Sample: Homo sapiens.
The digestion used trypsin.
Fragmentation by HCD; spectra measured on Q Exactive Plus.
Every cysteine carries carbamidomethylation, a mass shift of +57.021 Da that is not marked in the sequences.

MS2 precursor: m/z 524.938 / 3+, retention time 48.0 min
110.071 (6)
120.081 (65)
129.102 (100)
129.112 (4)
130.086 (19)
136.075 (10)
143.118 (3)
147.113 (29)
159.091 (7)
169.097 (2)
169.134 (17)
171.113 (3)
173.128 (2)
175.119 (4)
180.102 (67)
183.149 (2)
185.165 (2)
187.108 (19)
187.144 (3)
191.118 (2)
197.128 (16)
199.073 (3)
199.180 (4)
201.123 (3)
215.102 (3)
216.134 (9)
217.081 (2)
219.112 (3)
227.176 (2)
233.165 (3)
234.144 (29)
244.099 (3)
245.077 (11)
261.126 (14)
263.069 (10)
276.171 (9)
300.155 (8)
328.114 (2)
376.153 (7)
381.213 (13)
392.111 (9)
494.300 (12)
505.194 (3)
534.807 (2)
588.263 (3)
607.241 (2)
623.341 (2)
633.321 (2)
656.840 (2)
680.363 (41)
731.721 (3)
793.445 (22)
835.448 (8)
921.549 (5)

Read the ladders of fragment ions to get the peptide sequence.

The precursor m/z of 524.938 at charge 3+ translates to a neutral mass of 1571.792 Da.

Series: y; read from: C-terminus; start: water plus a proton (19.018):
y1 147.113: +128.095 = K
y2 234.144: +87.031 = S
y3 381.213: +147.069 = F
y4 494.300: +113.087 = L/I
y5 623.341: +129.041 = E
y6 680.363: +57.022 = G
y7 793.445: +113.082 = L/I
Spacing between the final y ion and MH+: 779.35 = an unassigned stretch

Reading from the N-terminal end, the b series starts at a proton (1.007):
b2 261.126: +260.119 = perhaps L/I + M(+15.99), or P + Y (order unknown)
b3 376.153: +115.027 = D
b4 505.194: +129.041 = E

Joining the ladders at b 505.194 and y 793.445: 275.17 = perhaps F + K (order unknown)

These steps get as far as <gap 260.119>DE<gap 275.17>LGELFSK, leaving the gaps open. Leu and Ile weigh the same, so both are written L.

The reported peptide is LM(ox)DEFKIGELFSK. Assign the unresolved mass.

260.119 = LM(ox) (calculated 260.119)
275.17 = FK (calculated 275.163)
Its calculated mass is 1571.791 Da, and the precursor gives 1571.792.

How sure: almost certain
Fragment assignments:
m/z 120.081: immonium F
m/z 129.102: y1-H2O
m/z 130.086: y1-NH3
m/z 143.118: int. IG-CO
m/z 147.113: y1
m/z 171.113: int. IG
m/z 197.128: b2-CH4SO
m/z 216.134: y2-H2O
m/z 217.081: int. DE-CO
m/z 234.144: y2
m/z 245.077: int. DE
m/z 261.126: b2
m/z 263.069: int. M(ox)D
m/z 276.171: int. FK
m/z 300.155: int. IGE
m/z 376.153: b3
m/z 381.213: y3
m/z 392.111: int. M(ox)DE
m/z 494.300: y4
m/z 505.194: b4
m/z 534.807: y9 2+
m/z 588.263: b5-CH4SO
m/z 623.341: y5
m/z 656.840: y11 2+
m/z 680.363: y6
m/z 793.445: y7